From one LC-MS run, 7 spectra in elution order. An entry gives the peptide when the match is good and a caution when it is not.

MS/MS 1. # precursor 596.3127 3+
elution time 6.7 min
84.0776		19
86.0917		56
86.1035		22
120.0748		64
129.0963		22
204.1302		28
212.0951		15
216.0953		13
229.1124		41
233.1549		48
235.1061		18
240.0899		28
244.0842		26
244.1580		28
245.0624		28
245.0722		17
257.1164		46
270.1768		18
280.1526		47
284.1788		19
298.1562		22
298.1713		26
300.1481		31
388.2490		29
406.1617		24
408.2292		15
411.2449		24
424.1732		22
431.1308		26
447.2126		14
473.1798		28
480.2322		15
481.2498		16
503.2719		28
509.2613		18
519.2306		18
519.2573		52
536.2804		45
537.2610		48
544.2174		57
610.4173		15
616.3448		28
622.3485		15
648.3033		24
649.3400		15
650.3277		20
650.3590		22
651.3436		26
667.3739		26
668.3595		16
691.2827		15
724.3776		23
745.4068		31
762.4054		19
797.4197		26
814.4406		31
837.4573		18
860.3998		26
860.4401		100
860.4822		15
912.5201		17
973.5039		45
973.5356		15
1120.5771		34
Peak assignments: nothing assigned
Assignment: unknown
Precursor neutral mass: 1785.916 Da

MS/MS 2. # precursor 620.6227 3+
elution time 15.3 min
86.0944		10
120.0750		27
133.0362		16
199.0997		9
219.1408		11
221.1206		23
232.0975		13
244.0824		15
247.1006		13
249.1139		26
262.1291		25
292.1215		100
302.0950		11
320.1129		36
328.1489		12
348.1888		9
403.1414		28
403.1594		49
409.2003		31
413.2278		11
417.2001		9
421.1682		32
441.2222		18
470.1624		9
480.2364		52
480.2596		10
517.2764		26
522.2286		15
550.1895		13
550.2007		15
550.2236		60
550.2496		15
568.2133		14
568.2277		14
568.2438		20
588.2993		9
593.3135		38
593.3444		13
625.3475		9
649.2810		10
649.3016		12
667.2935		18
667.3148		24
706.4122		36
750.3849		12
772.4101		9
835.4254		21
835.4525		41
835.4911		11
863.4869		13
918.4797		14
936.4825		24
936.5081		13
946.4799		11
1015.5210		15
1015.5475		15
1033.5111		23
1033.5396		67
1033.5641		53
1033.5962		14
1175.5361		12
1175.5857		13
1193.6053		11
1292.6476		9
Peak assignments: 409.2003 is y3; 480.2364 is y4; 706.4122 is y6; 835.4525 is y7; 936.5081 is y8; 1033.5641 is y9; 517.2764 is y9++; 1193.6053 is y10; 1292.6476 is y11; 421.1682 is b3; 568.2438 is b4; 667.3148 is b5; 918.4797 is y8-H2O; 1015.5475 is y9-H2O; 1175.5857 is y10-H2O; 588.2993 is y10-H2O++; 835.4254 is y14-H2O++; 403.1594 is b3-H2O; 550.2236 is b4-H2O; 649.3016 is b5-H2O; 328.1489 is internal PTE; 348.1888 is internal TFV; 86.0944 is immonium L/I
Assignment: (cam)-DFTFVC(cam)PTEIIAFDK (prob. 65%); D(cam)FTFVC(cam)PTEIIAFDK (prob. 5%)
Precursor neutral mass: 1858.846 Da

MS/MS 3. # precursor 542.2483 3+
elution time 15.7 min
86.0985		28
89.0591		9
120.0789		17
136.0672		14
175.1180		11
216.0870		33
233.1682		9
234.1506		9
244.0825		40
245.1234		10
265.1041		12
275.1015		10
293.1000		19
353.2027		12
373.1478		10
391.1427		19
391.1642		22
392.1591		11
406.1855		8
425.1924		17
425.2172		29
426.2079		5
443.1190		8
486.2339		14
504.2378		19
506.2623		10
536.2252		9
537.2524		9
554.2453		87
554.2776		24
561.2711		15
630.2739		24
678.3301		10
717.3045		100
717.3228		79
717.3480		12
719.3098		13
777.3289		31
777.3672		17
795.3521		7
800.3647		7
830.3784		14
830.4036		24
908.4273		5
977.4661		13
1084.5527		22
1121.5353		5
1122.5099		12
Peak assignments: 175.1180 is y1; 425.2172 is y3; 717.3228 is y5; 830.4036 is y6; 977.4661 is y7; 1121.5353 is y9; 391.1642 is b3; 504.2378 is b4; 561.2711 is b5; 795.3521 is b7; 245.1234 is y2-NH3; 373.1478 is b3-H2O; 486.2339 is b4-H2O; 777.3672 is b7-H2O; 86.0985 is immonium L/I; 120.0789 is immonium F
Assignment: (cam)-DAFLGSFLYEYSR (prob. 50%); D(cam)AFLGSFLYEYSR (prob. 15%)
Precursor neutral mass: 1623.723 Da

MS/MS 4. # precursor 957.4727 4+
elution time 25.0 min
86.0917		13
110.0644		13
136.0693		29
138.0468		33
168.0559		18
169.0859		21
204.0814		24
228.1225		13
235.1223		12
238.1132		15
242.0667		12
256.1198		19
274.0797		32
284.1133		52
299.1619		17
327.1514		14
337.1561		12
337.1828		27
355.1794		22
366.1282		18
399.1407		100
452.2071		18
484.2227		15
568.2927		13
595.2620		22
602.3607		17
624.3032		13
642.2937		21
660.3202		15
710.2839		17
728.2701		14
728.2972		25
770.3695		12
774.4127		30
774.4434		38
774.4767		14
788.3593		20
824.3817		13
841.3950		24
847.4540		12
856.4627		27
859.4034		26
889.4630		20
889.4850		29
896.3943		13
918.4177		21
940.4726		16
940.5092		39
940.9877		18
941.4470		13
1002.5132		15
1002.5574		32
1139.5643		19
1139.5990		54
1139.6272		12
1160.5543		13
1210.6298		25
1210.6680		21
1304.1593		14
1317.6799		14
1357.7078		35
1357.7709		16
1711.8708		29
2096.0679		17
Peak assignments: 602.3607 is y5; 774.4434 is y7; 889.4630 is y8; 1002.5574 is y9; 1139.6272 is y10; 1210.6680 is y11; 1357.7078 is y12; 856.4627 is y16++; 940.5092 is y18++; 2096.0679 is y20; 1304.1593 is y25++; 660.3202 is b7; 859.4034 is b9; 1317.6799 is b13; 847.4540 is y16-H2O++; 770.3695 is b8-H2O; 841.3950 is b9-H2O; 940.4726 is b10-H2O; 941.4470 is b10-NH3
Assignment: N(deam)GSITSVQAVYVPADDLTDPAPASVFAHLDATTVLNR (prob. 80%)
Precursor neutral mass: 3825.862 Da

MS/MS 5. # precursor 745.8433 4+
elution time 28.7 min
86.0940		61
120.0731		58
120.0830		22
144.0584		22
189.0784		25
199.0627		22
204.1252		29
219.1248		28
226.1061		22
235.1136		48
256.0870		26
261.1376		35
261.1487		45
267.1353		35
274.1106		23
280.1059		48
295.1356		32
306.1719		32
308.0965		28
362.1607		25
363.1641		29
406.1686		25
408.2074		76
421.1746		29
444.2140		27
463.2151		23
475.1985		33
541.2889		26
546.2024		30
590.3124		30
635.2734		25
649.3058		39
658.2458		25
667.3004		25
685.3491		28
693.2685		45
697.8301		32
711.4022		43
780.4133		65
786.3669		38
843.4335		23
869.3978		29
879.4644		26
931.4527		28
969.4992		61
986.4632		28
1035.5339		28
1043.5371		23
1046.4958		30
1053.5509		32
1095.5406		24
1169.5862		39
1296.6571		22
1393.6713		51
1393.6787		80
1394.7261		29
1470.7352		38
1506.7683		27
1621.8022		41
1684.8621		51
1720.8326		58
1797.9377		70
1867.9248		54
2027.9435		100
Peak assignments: 931.4527 is y8; 1046.4958 is y9; 1296.6571 is y11; 1393.6787 is y12; 1506.7683 is y13; 1621.8022 is y14; 1720.8326 is y15; 1867.9248 is y16; 2027.9435 is y17; 363.1641 is internal SQF; 86.0940 is immonium L/I; 120.0830 is immonium F
Assignment: DTGGSQFFLC(cam)FVDLPHLDGEH(cam)TVFGK (prob. 15%); DTGGSQFFLC(cam)FVDLPHLDGEHTVFGK(cam) (prob. 15%); DTGGSQFFLC(cam)FVDLPHLDGE(cam)HTVFGK (prob. 5%)
Precursor neutral mass: 2979.344 Da

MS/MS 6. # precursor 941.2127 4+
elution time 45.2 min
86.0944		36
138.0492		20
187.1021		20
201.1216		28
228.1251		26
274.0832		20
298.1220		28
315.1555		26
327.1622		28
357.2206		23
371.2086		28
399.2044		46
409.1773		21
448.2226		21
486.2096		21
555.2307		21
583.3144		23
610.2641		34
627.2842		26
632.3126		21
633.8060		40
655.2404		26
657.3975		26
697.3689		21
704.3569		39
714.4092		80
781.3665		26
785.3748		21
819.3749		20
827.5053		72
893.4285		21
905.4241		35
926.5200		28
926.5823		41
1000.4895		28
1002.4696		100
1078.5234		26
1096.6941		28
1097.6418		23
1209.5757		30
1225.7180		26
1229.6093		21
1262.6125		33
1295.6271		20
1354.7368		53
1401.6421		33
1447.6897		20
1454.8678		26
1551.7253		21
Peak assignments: 704.3569 is y6; 905.4241 is y8; 1002.4696 is y9; 1229.6093 is y11; 1262.6125 is b12; 86.0944 is immonium L/I
Assignment: LLSNTQSAFDQGIALSSNIISAVNSLNPSNNSQEVK isolated at M+1 (prob. 25%); LLSN(deam)TQSAFDQGIALSSNIISAVNSLNPSNNSQEVK (prob. 10%); LLSNTQSAFDQGIALSSN(deam)IISAVNSLNPSNNSQEVK (prob. 10%); LLSNTQSAFDQGIALSSNIISAVN(deam)SLNPSNNSQEVK (prob. 5%)
Precursor neutral mass: 3760.822 Da (M+1 peak)

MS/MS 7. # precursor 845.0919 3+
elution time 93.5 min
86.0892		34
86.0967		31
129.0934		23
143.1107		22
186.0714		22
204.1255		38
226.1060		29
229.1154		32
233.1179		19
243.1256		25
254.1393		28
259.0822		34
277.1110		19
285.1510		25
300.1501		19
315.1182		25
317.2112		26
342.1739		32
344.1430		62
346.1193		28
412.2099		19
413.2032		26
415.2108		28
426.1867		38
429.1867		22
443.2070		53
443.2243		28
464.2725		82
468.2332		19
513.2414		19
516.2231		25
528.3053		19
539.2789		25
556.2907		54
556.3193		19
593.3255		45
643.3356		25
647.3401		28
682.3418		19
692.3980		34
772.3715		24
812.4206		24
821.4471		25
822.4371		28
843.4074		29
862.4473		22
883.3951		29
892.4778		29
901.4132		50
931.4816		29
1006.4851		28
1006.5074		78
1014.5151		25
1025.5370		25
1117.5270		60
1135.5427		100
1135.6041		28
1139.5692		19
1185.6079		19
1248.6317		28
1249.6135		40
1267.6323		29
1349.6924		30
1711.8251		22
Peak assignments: 593.3255 is y5; 692.3980 is y6; 821.4471 is y7; 892.4778 is y8; 1006.5074 is y9; 1135.5427 is y10; 1248.6317 is y11; 1349.6924 is y12; 443.2243 is b5; 556.3193 is b6; 643.3356 is b7; 772.3715 is b8; 901.4132 is b9; 1014.5151 is b10; 539.2789 is b6-NH3; 1267.6323 is b13-H2O; 342.1739 is internal GGQV; 86.0967 is immonium L/I
Assignment: TGGQVISEELGLTLENAEVEFLGK (prob. 99%)
Theoretical neutral mass: 2532.2959 Da; Backbone bonds with an ion: 14 of 23; Precursor neutral mass: 2532.254 Da

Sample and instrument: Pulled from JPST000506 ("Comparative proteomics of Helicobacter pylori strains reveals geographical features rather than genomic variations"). Sample details: organism: Helicobacter pylori. Protease used: trypsin.